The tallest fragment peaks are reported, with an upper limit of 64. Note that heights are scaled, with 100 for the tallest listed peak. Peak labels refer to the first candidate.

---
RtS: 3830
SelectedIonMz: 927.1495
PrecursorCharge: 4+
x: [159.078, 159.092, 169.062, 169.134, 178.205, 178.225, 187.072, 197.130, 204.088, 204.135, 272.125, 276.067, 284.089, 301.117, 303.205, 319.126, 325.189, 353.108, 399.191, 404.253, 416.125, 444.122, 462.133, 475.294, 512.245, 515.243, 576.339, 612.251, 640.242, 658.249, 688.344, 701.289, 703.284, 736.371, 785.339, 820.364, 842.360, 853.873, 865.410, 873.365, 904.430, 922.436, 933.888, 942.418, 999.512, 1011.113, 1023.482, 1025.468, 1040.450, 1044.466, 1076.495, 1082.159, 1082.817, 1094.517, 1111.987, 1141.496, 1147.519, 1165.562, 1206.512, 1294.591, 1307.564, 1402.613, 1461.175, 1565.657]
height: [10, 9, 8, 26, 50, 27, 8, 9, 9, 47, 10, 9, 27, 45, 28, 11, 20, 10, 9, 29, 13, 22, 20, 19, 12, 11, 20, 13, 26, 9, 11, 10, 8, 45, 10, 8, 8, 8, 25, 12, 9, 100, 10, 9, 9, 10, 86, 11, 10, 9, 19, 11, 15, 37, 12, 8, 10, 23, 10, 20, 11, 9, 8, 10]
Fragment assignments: {"204.135": "y2 +GK", "303.205": "y3 +V", "404.253": "y4 +T", "475.294": "y5 +A", "576.339": "y6 +T", "736.371": "y7 +C(cam)", "865.410": "y8 +E", "922.436": "y9 +G", "1023.482": "y10 +T", "512.245": "y10^2+", "1094.517": "y11 +A", "1165.562": "y12 +A", "1294.591": "y13 +E", "1082.159": "y30^3+", "187.072": "b2 +EG", "462.133": "b4 +DC(cam)", "658.249": "b6 +PV", "1206.512": "b21^2+", "1565.657": "b28^2+", "904.430": "y9-H2O", "1076.495": "y11-H2O", "169.062": "b2-H2O", "284.089": "b3-H2O", "444.122": "b4-H2O", "640.242": "b6-H2O", "1040.450": "b10-H2O", "1141.496": "b11-H2O", "159.078": "a2", "169.134": "int. PV-CO", "197.130": "int. PV", "272.125": "int. AAE", "276.067": "int. DC(cam)", "325.189": "int. PVQ", "159.092": "W immonium"}
Rank 1: EGDC(cam)PVQSGKTWQDC(cam)DYKDAAEAATGEC(cam)TATVGK (good)
Formula: C151H233N43O60S3; Monoisotopic mass: 3704.5665 Da; Error: +0.6 ppm; Explained intensity: 66%; Cleavages seen: 15 of 33; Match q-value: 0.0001; Protein: Cystatin kininogen-type domain-containing protein (KNG1, G7MK69); Residues: 80-113; Protein's organism: Macaca mulatta; Neutral mass: 3704.569 Da; Residues whose order the peaks leave open: E1-G2, D3-C4, P5-V6, Q7-A21, G33-K34

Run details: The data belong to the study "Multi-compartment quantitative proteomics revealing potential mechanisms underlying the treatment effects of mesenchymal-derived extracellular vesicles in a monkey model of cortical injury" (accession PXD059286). Derived from Macaca mulatta. Sample details: material: depleted plasma; health: cortical injury of primary motor cortex; time: 14 days after injury (before second infusion). Proteins were digested with trypsin. The measurements used Orbitrap Fusion Lumos as the mass spectrometer and HCD for fragmentation.